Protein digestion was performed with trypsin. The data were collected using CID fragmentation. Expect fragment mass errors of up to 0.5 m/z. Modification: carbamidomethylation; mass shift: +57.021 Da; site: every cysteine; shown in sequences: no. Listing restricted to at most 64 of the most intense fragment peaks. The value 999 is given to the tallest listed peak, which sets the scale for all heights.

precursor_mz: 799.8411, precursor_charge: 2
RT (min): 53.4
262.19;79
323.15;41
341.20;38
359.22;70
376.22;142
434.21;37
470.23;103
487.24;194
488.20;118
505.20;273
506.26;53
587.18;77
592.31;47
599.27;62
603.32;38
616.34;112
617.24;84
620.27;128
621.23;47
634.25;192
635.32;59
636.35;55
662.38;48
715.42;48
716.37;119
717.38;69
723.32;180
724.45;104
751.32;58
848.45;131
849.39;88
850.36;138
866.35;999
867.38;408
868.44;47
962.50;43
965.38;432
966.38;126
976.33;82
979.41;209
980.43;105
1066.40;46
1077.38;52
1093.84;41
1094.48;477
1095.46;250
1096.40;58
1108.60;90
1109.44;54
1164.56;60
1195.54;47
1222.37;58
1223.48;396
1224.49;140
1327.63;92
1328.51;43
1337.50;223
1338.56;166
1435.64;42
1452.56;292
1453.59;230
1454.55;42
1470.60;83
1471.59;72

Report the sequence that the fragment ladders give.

The neutral mass is 1597.668 Da for the 2+ precursor at m/z 799.8411.

The y series is read from the C-terminus and starts from water plus a proton (19.018):
y2 262.19: +243.17 = a gap consistent with D + K/Q, or E + N, or G + W, or R + S
y3 376.22: +114.03 = N
y4 505.20: +128.98 = E
y5 634.25: +129.05 = E
y7 848.45: +214.20 = a gap consistent with D + V, or L/I + T
y8 979.41: +130.96 = M
y10 1164.56: +185.15 = a gap consistent with A + N, or G + K/Q
y11 1327.63: +163.07 = Y
Going from the last y ion to the whole peptide (MH+): 271.04 = a gap consistent with D + R

b fragments, read from the N-terminus, starting with one proton (1.007):
b ion 620.27: +619.26 = an unassigned stretch
b ion 751.32: +131.05 = M
b ion 866.35: +115.03 = D
b ion 965.38: +99.03 = V
b ion 1094.48: +129.10 = E
b ion 1223.48: +129.00 = E
b ion 1337.50: +114.02 = N
b ion 1452.56: +115.06 = D
What remains between the final b ion and the whole peptide (MH+, less water)? 128.10 = K/Q

Combined: [271.04 Da]Y[185.15 Da]MDVEEND(K/Q). These steps give only the mass of each gap.

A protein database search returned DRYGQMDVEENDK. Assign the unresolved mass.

271.04 Da is DR, whose residues add up to 271.128.
185.15 Da is GQ, whose residues add up to 185.080.
Total: 1597.668 Da calculated, 1597.668 Da from the precursor.

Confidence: firm, 99%
Assignments:
262.19 y2
359.22 y3-NH3
376.22 y3
487.24 y4-H2O
505.20 y4
506.26 y4 isotope
592.31 a5
603.32 b5-NH3
616.34 y5-H2O
620.27 b5
621.23 b5 isotope
634.25 y5
635.32 y5 isotope
715.42 y6-H2O
716.37 y6-NH3
717.38 y6-NH3 isotope
723.32 a6
751.32 b6
848.45 y7
849.39 y7 isotope
866.35 b7
867.38 b7 isotope
962.50 y8-NH3
965.38 b8
966.38 b8 isotope
979.41 y8
980.43 y8 isotope
1066.40 a9
1077.38 b9-NH3
1094.48 b9
1095.46 b9 isotope
1164.56 y10
1195.54 a10
1223.48 b10
1224.49 b10 isotope
1327.63 y11
1328.51 y11 isotope
1337.50 b11
1338.56 b11 isotope
1435.64 b12-NH3
1452.56 b12
1453.59 b12 isotope